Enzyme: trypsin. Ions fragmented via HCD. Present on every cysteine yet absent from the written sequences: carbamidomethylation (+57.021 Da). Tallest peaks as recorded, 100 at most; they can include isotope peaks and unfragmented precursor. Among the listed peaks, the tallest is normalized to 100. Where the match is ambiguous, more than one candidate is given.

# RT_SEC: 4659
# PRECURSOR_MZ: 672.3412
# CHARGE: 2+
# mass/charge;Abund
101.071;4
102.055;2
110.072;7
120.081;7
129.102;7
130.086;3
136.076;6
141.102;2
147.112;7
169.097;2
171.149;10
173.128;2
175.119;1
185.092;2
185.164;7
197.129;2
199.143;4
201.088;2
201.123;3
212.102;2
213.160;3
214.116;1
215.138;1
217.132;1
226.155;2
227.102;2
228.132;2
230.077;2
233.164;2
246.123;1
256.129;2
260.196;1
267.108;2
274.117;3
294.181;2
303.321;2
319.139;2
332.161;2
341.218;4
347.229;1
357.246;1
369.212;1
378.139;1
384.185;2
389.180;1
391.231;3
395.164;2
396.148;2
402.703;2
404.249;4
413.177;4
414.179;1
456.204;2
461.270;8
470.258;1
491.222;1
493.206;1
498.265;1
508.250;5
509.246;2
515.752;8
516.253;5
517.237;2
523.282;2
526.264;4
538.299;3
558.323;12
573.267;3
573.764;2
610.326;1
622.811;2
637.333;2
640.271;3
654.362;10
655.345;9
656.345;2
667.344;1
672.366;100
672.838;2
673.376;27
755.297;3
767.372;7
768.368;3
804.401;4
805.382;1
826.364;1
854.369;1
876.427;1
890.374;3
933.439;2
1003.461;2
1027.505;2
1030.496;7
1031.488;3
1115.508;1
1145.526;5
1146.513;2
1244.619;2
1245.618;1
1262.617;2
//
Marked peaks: immonium E at 102.055 | immonium H at 110.072 | immonium F at 120.081 | y1-18 at 129.102 | y1-17 at 130.086 | y1 at 147.112 | a2 at 171.149 | b2 at 199.143 | y2 at 294.181 | internal EHE-18 at 378.139 | y3 at 391.231 | internal EHE at 396.148 | y6(2+) at 402.703 | internal HEF at 414.179 | internal PEHE at 493.206 | y8(2+) at 515.752 | y8(2+) 13C at 516.253 | y4 at 538.299 | y9(2+) at 573.267 | y9(2+) 13C at 573.764 | internal PEHEF at 640.271 | y5 at 667.344 | y6 at 804.401 | y7 at 933.439 | y8 at 1030.496 | y9 at 1145.526
Ranked matches: {"VVDPEHEFPFK": "90%"}
PTMs: none | Chemical formula: C64H90N14O18 | Monoisotopic mass: 1342.6558 Da | Precursor error: +9.0 ppm | Share of listed intensity explained: 24% | Bond coverage: 9 of 10 | Observed mass: 1342.668 Da